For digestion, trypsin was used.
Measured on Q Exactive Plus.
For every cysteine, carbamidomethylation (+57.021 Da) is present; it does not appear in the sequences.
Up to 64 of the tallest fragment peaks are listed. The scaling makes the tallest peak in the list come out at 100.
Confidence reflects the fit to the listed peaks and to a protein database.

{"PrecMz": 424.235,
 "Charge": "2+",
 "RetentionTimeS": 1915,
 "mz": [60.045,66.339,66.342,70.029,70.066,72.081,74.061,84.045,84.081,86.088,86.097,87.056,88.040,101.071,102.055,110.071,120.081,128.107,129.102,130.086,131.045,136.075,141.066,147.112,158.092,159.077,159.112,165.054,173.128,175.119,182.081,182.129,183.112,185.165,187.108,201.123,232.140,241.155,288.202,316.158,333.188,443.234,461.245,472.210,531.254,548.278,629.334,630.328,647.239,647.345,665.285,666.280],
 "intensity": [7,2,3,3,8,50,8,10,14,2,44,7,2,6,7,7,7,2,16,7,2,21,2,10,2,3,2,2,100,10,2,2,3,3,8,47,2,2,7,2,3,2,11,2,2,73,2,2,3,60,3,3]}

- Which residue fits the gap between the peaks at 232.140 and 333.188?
  The match is threonine (T): gap 101.048, residue mass 101.048.

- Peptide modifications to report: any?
  Nope.

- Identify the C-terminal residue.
  Arginine, written R.

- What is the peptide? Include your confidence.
  SLVSQTGR [almost certain, 99%]

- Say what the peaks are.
  60.045 a_1, 72.081 immonium V, 74.061 immonium T, 84.045 immonium Q-NH3, 86.097 immonium L/I, 101.071 immonium Q, 141.066 int TG-H2O, 158.092 y_1-NH3, 159.077 int TG, 159.112 int VS-CO, 173.128 a_2, 175.119 y_1, 183.112 b_2-H2O, 187.108 int VS, 201.123 b_2, 232.140 y_2, 316.158 y_3-NH3, 333.188 y_3, 443.234 y_4-H2O, 461.245 y_4, 531.254 y_5-NH3, 548.278 y_5, 629.334 y_6-H2O, 647.345 y_6

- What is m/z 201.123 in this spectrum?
  The ion b_2 accounts for m/z 201.123: the first 2 residues (SL), charge 1+.